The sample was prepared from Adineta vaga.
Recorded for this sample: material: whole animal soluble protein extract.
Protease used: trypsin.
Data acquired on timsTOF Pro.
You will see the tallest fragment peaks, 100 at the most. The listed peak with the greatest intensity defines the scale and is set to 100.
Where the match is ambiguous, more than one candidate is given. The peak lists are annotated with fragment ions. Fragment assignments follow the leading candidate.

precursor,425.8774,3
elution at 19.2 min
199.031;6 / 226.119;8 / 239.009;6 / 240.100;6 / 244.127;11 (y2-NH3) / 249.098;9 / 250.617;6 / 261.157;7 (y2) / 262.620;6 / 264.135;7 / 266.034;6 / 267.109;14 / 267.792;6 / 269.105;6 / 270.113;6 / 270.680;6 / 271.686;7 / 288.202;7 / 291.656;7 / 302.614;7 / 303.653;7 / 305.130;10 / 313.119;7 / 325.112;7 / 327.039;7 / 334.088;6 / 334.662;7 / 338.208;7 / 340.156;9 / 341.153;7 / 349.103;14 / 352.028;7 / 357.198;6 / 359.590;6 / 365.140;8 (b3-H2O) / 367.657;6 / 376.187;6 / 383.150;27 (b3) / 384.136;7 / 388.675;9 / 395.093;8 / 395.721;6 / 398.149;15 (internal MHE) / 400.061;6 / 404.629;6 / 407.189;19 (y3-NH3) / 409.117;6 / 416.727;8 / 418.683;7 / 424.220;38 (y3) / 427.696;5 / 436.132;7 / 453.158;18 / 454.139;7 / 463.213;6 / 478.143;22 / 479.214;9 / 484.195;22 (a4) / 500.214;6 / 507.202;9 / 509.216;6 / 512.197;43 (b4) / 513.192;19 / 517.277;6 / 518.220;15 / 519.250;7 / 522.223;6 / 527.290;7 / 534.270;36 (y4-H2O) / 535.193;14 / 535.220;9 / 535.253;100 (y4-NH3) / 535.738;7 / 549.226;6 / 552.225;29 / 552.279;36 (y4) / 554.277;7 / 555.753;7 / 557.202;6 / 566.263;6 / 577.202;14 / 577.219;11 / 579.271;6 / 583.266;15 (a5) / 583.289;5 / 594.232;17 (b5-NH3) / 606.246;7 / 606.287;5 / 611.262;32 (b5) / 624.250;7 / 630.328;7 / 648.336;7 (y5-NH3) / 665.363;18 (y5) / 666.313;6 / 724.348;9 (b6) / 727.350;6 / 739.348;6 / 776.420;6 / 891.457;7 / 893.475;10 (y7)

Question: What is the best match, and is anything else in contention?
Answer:
1. NMHEVLQYNK, secure, 99%